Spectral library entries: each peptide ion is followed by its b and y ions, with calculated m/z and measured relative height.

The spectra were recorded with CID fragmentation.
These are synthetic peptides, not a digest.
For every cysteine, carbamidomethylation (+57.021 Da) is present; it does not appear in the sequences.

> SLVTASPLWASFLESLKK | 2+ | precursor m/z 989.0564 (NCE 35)
[300.192,1] b3
[388.292,1] y3
[401.239,3] b4
[472.277,3] b5
[475.324,6] y4
[559.309,6] b6
[604.366,5] y5
[656.361,2] b7
[661.379,1] y11 2+
[709.906,10] y12 2+
[717.451,5] y6
[753.422,17] y13 2+
[769.445,3] b8
[788.940,7] y14 2+
[839.464,36] y15 2+
[864.519,7] y7
[888.998,30] y16 2+
[916.004,5] b17 2+
[945.540,6] y17 2+
[951.551,22] y8
[955.525,5] b9
[1022.588,30] y9
[1026.562,3] b10
[1113.594,2] b11
[1208.667,23] y10
[1260.662,1] b12
[1321.751,6] y11
[1373.746,1] b13
[1418.804,100] y12
[1502.789,2] b14
[1505.836,42] y13
[1576.873,9] y14
[1589.821,1] b15
[1677.921,7] y15
[1702.905,1] b16
[1776.990,1] y16
[1831.000,1] b17

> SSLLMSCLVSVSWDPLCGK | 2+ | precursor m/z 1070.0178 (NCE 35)
[364.165,3] y3
[401.239,2] b4
[477.249,1] y4
[531.258,1] y9 2+
[532.280,1] b5
[574.302,33] y5
[619.312,1] b6
[624.308,1] y11 2+
[689.329,19] y6
[760.865,1] y13 2+
[779.343,2] b7
[804.381,1] y14 2+
[869.902,2] y15 2+
[875.408,21] y7
[892.427,6] b8
[926.444,4] y16 2+
[962.440,100] y8
[982.986,4] y17 2+
[991.495,18] b9
[1026.502,18] y18 2+
[1061.508,17] y9
[1078.527,2] b10
[1148.541,59] y10
[1177.596,7] b11
[1247.609,17] y11
[1264.628,5] b12
[1360.693,6] y12
[1450.707,2] b13
[1520.724,5] y13
[1565.734,10] b14
[1607.756,6] y14
[1662.787,1] b15
[1738.796,2] y15
[1775.871,2] b16
[1935.901,2] b17
[1964.964,1] y17
[1992.923,1] b18

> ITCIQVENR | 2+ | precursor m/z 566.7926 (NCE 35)
[175.119,15] y1
[215.139,37] b2
[259.140,5] y4 2+
[289.162,51] y2
[323.169,4] y5 2+
[375.170,36] b3
[418.204,85] y3
[459.727,44] y7 2+
[488.254,40] b4
[510.251,32] y8 2+
[517.273,75] y4
[616.312,25] b5
[645.331,100] y5
[715.381,23] b6
[758.416,49] y6
[844.423,12] b7
[918.446,41] y7
[958.466,4] b8
[1019.494,5] y8

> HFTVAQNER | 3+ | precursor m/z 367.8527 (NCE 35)
[143.071,1] b2 2+
[175.119,4] y1
[209.606,5] y3 2+
[243.129,7] b4 2+
[273.635,40] y4 2+
[278.648,75] b5 2+
[285.135,2] b2
[304.162,14] y2
[309.154,53] y5 2+
[342.677,66] b6 2+
[358.688,4] y6 2+
[386.182,10] b3
[399.698,9] b7 2+
[409.212,1] y7 2+
[418.204,91] y3
[464.220,4] b8 2+
[485.251,100] b4
[546.263,58] y4
[556.288,51] b5
[617.300,8] y5
[684.346,5] b6
[716.369,1] y6

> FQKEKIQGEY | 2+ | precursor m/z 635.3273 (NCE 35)
[182.081,3] y1
[276.134,45] b2
[311.124,2] y2
[331.187,1] b5 2+
[368.145,6] y3
[369.195,3] y6 2+
[387.729,3] b6 2+
[404.229,5] b3
[451.758,6] b7 2+
[480.269,5] b8 2+
[496.204,15] y4
[497.764,30] y8 2+
[533.272,24] b4
[544.790,98] b9 2+
[561.793,7] y9 2+
[609.288,21] y5
[661.367,12] b5
[737.383,25] y6
[774.451,28] b6
[866.425,51] y7
[902.509,37] b7
[959.531,8] b8
[994.520,100] y8
[1088.573,5] b9
[1122.579,1] y9

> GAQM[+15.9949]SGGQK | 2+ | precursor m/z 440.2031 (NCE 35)
[129.066,7] b2
[147.113,12] y1
[195.111,2] y4 2+
[238.627,4] y5 2+
[257.124,8] b3
[275.171,5] y2
[312.145,8] y6 2+
[376.174,100] y7 2+
[389.214,11] y4
[404.160,40] b4
[411.692,21] y8 2+
[476.246,24] y5
[548.213,10] b6
[605.235,3] b7
[623.282,25] y6
[733.293,13] b8
[751.340,9] y7

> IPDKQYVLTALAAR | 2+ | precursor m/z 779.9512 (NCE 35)
[246.156,1] y2
[317.193,4] y3
[326.171,3] b3
[358.227,1] y7 2+
[422.732,4] b7 2+
[430.277,7] y4
[454.266,19] b4
[479.274,1] b8 2+
[489.293,2] y9 2+
[501.314,11] y5
[529.798,2] b9 2+
[553.322,3] y10 2+
[565.316,6] b10 2+
[582.325,14] b5
[602.362,27] y6
[617.369,33] y11 2+
[657.377,13] b12 2+
[674.883,21] y12 2+
[692.895,7] b13 2+
[715.446,47] y7
[723.409,100] y13 2+
[745.388,18] b6
[814.515,34] y8
[844.456,18] b7
[957.540,16] b8
[977.578,61] y9
[1058.588,6] b9
[1105.636,59] y10
[1129.625,5] b10
[1233.731,8] y11
[1242.709,7] b11
[1313.746,5] b12
[1348.758,13] y12
[1384.783,10] b13
[1445.811,2] y13

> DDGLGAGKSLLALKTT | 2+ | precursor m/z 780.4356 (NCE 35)
[221.113,1] y2
[231.061,1] b2
[288.083,6] b3
[349.208,14] y3
[401.167,3] b4
[401.190,3] b9 2+
[457.733,1] b10 2+
[458.188,1] b5
[462.292,9] y4
[514.275,3] b11 2+
[516.327,1] y10 2+
[529.225,6] b6
[533.329,9] y5
[549.793,7] b12 2+
[551.845,2] y11 2+
[580.356,9] y12 2+
[586.247,2] b7
[606.335,8] b13 2+
[636.898,2] y13 2+
[646.413,7] y6
[665.409,70] y14 2+
[670.383,7] b14 2+
[714.342,6] b8
[720.906,100] b15 2+
[722.922,22] y15 2+
[759.497,3] y7
[801.374,4] b9
[846.529,8] y8
[914.458,8] b10
[974.624,3] y9
[1027.542,18] b11
[1031.646,14] y10
[1098.579,32] b12
[1102.683,5] y11
[1159.704,13] y12
[1211.663,74] b13
[1272.789,1] y13
[1329.810,1] y14
[1339.758,14] b14
[1440.806,1] b15

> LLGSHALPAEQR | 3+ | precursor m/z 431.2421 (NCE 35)
[152.092,1] y2 2+
[175.119,5] y1
[227.175,18] b2
[252.132,1] y4 2+
[284.197,2] b3
[290.166,3] b6 2+
[300.659,50] y5 2+
[303.178,8] y2
[346.708,45] b7 2+
[357.201,6] y6 2+
[371.229,3] b4
[392.719,3] y7 2+
[395.235,7] b8 2+
[461.249,5] y8 2+
[495.274,6] b10 2+
[503.257,12] y4
[508.288,3] b5
[533.275,100] y10 2+
[559.304,2] b11 2+
[579.325,9] b6
[589.817,24] y11 2+
[600.310,54] y5
[692.409,26] b7
[713.394,3] y6
[784.431,1] y7
[789.462,1] b8
[860.499,1] b9
[989.541,1] b10

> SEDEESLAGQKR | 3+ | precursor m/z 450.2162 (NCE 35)
[175.119,1] y1
[216.140,1] y3 2+
[217.082,16] b2
[244.651,1] y4 2+
[280.169,2] y5 2+
[303.214,1] y2
[332.109,2] b3
[336.711,1] y6 2+
[380.227,5] y7 2+
[431.272,1] y3
[444.749,5] y8 2+
[461.151,1] b4
[488.294,1] y4
[509.270,8] y9 2+
[559.331,2] y5
[566.783,100] y10 2+
[587.765,1] b11 2+
[590.194,7] b5
[631.305,6] y11 2+
[672.415,1] y6
[677.226,1] b6
[759.447,1] y7
[790.310,1] b7
[861.347,1] b8
[918.369,1] b9

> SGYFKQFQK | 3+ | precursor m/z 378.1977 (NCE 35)
[138.089,1] y2 2+
[145.061,13] b2
[147.113,5] y1
[275.171,3] y2
[275.653,3] y4 2+
[292.147,3] b5 2+
[308.124,6] b3
[339.700,7] y5 2+
[356.177,12] b6 2+
[413.235,54] y6 2+
[422.240,8] y3
[429.711,1] b7 2+
[455.193,2] b4
[493.740,1] b8 2+
[494.766,100] y7 2+
[523.277,71] y8 2+
[550.298,4] y4
[583.287,1] b5
[678.393,1] y5
[711.346,1] b6
[825.462,1] y6
[858.414,1] b7

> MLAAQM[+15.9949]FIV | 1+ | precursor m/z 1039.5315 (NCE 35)
[316.169,1] b3
[378.239,1] y3
[387.206,1] b4
[515.265,3] b5
[525.274,3] y4
[653.333,5] y5
[662.300,9] b6
[724.370,5] y6
[795.407,5] y7
[809.368,36] b7
[908.491,2] y8
[922.453,100] b8

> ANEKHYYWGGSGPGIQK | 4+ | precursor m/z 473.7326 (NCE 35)
[138.089,1] y2 2+
[147.113,4] y1
[186.087,1] b2
[194.631,1] y3 2+
[222.116,1] b4 2+
[223.142,1] y4 2+
[271.668,52] y5 2+
[275.171,4] y2
[300.179,10] y6 2+
[315.130,2] b3
[343.695,5] y7 2+
[364.835,1] b8 3+
[372.177,3] b6 2+
[372.206,3] y8 2+
[383.842,1] b9 3+
[388.255,10] y3
[402.849,3] b10 3+
[431.860,7] b11 3+
[445.277,100] y4
[450.867,7] b12 3+
[483.218,1] b13 3+
[502.225,4] b14 3+
[526.600,1] y14 3+
[539.920,10] b15 3+
[542.330,33] y5
[546.749,1] b8 2+
[569.614,2] y15 3+
[575.259,4] b9 2+
[575.288,4] y11 2+
[580.284,3] b5
[582.606,10] b16 3+
[599.351,5] y6
[603.770,16] b10 2+
[607.629,1] y16 3+
[647.286,11] b11 2+
[675.797,32] b12 2+
[686.383,2] y7
[724.323,1] b13 2+
[725.349,1] y13 2+
[752.834,5] b14 2+
[789.397,1] y14 2+
[800.426,5] y9
[809.376,2] b15 2+
[906.410,1] b7
[1092.490,1] b8

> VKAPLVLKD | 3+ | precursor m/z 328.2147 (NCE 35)
[134.045,1] y1
[188.116,8] y3 2+
[198.634,2] b4 2+
[228.171,2] b2
[237.650,27] y4 2+
[255.176,30] b5 2+
[262.140,7] y2
[294.192,1] y5 2+
[299.208,1] b3
[304.710,60] b6 2+
[342.718,1] y6 2+
[361.252,3] b7 2+
[375.224,100] y3
[378.237,6] y7 2+
[396.261,7] b4
[425.300,1] b8 2+
[442.284,13] y8 2+
[474.292,63] y4
[509.345,38] b5
[587.376,1] y5
[608.413,3] b6
[721.497,1] b7
[755.466,1] y7